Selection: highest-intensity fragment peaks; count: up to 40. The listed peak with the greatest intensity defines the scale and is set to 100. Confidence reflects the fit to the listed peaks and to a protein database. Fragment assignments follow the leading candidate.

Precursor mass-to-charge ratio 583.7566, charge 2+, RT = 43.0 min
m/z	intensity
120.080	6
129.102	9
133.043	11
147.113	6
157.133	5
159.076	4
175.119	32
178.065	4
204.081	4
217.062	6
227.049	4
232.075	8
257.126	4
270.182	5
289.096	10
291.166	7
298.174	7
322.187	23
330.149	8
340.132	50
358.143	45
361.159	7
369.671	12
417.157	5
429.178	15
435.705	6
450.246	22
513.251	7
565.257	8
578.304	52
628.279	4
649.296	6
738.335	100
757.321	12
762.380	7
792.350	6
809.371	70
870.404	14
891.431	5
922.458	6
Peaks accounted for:
m/z 120.080: immonium F
m/z 133.043: immonium C(cam)
m/z 175.119: y1
m/z 204.081: internal AC[Carbamidomethyl]-CO
m/z 217.062: a2
m/z 227.049: b2-H2O
m/z 232.075: internal AC[Carbamidomethyl]
m/z 257.126: internal QQ
m/z 289.096: internal C[Carbamidomethyl]Q
m/z 322.187: y2
m/z 330.149: a3
m/z 340.132: b3-H2O
m/z 358.143: b3
m/z 361.159: y5-NH3^2
m/z 369.671: y5^2
m/z 417.157: internal C[Carbamidomethyl]QQ
m/z 429.178: b4
m/z 450.246: y3
m/z 578.304: y4
m/z 738.335: y5
m/z 792.350: y6-NH3
m/z 809.371: y6
m/z 922.458: y7
Top candidate: C[Pyro-carbamidomethyl]TLAC[Carbamidomethyl]QQFR
Confidence in the match: 0.75
Competing matches: none

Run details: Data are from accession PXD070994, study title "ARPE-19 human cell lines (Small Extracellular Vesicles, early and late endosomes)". The sample derives from Homo sapiens. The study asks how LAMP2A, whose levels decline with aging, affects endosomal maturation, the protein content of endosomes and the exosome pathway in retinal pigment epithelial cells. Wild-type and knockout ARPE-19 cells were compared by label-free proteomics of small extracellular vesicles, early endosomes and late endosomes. Sample conditions: strain: ARPE-19; material: late endosomes; genotype: wild type. The digesting enzyme was trypsin. Data were collected on Q Exactive HF.